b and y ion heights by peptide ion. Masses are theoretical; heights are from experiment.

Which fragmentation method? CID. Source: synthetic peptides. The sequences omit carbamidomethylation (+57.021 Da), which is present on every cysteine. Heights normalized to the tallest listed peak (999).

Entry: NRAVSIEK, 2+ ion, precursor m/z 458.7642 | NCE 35
147.113	227	y1
221.132	14	b4^2
271.151	70	b2
276.155	196	y2
288.174	14	y5^2
321.190	25	b6^2
342.188	49	b3
385.711	38	b7^2
389.239	130	y3
401.743	80	y7^2
441.257	885	b4
476.271	170	y4
528.289	255	b5
575.340	80	y5
641.373	654	b6
646.377	102	y6
770.416	999	b7
802.478	10	y7

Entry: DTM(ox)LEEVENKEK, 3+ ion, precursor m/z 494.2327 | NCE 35
147.113	34	y1
217.082	72	b2
259.650	31	y4^2
276.155	15	y2
324.172	22	y5^2
364.117	44	b3
373.706	145	y6^2
404.250	35	y3
438.227	122	y7^2
477.201	137	b4
502.748	79	y8^2
518.293	58	y4
559.290	524	y9^2
603.271	45	b10^2
606.244	21	b5
632.808	999	y10^2
647.336	81	y5
667.793	65	b11^2
683.332	39	y11^2
735.287	17	b6
746.404	23	y6
834.355	6	b7
875.447	12	y7
963.398	3	b8
1004.490	3	y8
1077.440	1	b9
1117.573	1	y9
1205.535	1	b10

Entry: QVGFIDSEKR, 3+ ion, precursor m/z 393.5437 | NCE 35
152.111	26	y2^2
175.119	16	y1
216.632	2	y3^2
228.134	37	b2
260.148	178	y4^2
285.156	2	b3
303.214	14	y2
317.661	369	y5^2
374.203	999	y6^2
432.224	5	b4
432.257	5	y3
447.738	58	y7^2
476.248	767	y8^2
502.756	5	b9^2
519.289	6	y4
525.783	19	y9^2
545.308	1	b5
634.315	5	y5
660.335	10	b6
747.367	3	b7
747.400	3	y6
876.410	4	b8

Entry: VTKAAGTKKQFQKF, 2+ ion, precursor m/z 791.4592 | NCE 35
294.181	56	y2
329.218	49	b3
400.255	114	b4
422.240	17	y3
471.293	114	b5
507.309	45	b10^2
527.806	15	y8^2
528.314	88	b6
569.308	29	y4
591.835	15	y10^2
627.354	122	y11^2
629.362	49	b7
644.872	330	b12^2
691.401	226	y12^2
697.367	75	y5
708.920	999	b13^2
741.925	154	y13^2
757.457	113	b8
825.462	69	y6
885.552	99	b9
1013.610	67	b10
1054.604	19	y8
1111.626	115	y9
1160.679	81	b11
1182.663	108	y10
1253.700	79	y11
1288.737	158	b12

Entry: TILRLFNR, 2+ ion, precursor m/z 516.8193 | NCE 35
175.119	415	y1
215.139	387	b2
242.666	7	b4^2
289.162	117	y2
299.208	11	b5^2
328.223	64	b3
353.211	94	y5^2
372.742	9	b6^2
409.753	182	y6^2
429.763	29	b7^2
436.230	418	y3
466.295	106	y7^2
484.324	529	b4
549.314	855	y4
597.408	183	b5
705.415	27	y5
744.477	329	b6
818.500	73	y6
858.520	999	b7

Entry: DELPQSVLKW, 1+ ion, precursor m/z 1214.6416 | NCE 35
358.161	37	b3
446.276	104	y3
545.345	53	y4
583.272	53	b5
632.377	146	y5
670.304	77	b6
760.435	5	y6
769.373	392	b7
857.488	999	y7
882.457	494	b8
970.572	523	y8
1010.552	66	b9
1099.615	311	y9

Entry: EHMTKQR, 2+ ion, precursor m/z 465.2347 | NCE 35
175.119	199	y1
250.102	71	b4^2
267.109	303	b2
303.178	223	y2
314.150	30	b5^2
332.184	75	y5^2
378.179	37	b6^2
398.149	294	b3
400.713	999	y6^2
431.272	171	y3
499.197	34	b4
532.320	443	y4
627.292	63	b5
663.361	774	y5
755.350	64	b6
800.420	63	y6